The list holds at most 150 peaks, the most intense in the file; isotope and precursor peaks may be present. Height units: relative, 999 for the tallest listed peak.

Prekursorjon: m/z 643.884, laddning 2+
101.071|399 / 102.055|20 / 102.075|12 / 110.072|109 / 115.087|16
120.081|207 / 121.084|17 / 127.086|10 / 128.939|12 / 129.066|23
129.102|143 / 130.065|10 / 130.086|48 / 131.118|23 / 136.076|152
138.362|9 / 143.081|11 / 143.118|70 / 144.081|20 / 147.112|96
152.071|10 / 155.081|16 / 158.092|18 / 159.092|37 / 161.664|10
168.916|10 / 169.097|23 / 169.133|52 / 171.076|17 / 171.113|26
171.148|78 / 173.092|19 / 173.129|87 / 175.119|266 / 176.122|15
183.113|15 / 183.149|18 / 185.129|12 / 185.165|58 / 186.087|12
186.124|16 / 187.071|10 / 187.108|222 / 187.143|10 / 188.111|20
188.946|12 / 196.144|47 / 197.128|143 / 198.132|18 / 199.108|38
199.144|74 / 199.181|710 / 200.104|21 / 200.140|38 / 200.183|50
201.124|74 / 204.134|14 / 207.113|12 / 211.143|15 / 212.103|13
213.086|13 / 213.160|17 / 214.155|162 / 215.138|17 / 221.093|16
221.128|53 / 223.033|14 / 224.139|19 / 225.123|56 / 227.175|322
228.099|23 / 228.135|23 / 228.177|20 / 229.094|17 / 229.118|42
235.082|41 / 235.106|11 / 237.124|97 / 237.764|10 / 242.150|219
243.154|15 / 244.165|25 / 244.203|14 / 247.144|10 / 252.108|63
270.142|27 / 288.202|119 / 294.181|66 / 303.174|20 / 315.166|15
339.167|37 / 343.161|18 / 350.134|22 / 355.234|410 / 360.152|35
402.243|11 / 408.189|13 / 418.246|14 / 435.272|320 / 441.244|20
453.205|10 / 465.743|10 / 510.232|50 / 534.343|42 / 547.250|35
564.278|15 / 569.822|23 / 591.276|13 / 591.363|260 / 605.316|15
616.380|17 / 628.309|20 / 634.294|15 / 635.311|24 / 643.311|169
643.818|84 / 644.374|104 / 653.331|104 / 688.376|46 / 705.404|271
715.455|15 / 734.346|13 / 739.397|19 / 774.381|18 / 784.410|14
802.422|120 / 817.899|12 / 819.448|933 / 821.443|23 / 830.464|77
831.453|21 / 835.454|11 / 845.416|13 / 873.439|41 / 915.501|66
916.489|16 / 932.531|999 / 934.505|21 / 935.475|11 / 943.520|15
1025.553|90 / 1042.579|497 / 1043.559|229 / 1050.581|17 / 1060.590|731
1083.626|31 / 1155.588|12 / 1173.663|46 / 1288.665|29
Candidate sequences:
* LLQINNGVFIR (prob. 0.99)
Share of listed intensity explained: 61%
Bonds covered: 9 of 10
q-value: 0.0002
Protein's organism: Sordaria macrospora
Measured neutral mass: 1285.753 Da
Assigned peaks: 101.071 immonium Q, 102.075 immonium Q iso1, 120.081 immonium F, 121.084 immonium F iso1, 158.092 y1-NH3, 175.119 y1, 176.122 y1 iso1, 199.181 a2, 200.140 int IN-CO, 200.183 a2 iso1, 214.155 int LQ-CO, 227.175 b2, 228.135 int IN, 228.177 b2 iso1, 229.094 int NN, 242.150 int LQ, 243.154 int LQ iso1, 247.144 int VF, 288.202 y2, 355.234 b3, 418.246 y3-NH3, 435.272 y3, 534.343 y4, 591.363 y5, 688.376 y6-NH3, 705.404 y6, 802.422 y7-NH3, 819.448 y7, 915.501 y8-NH3, 932.531 y8, 1043.559 y9-NH3, 1060.590 y9

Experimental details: The analysed material came from Sordaria macrospora. The sample: material: mycelium; medium: biomalt maize medium (BMM), liquid; time: 3 days growth; extract: anti-TagRFP-T pulldown, in-gel tryptic digest. Digestion enzyme: trypsin. Note that the instrument was Q Exactive HF. Processing: isotope clusters collapsed and converted to charge 1; other peaks left as measured.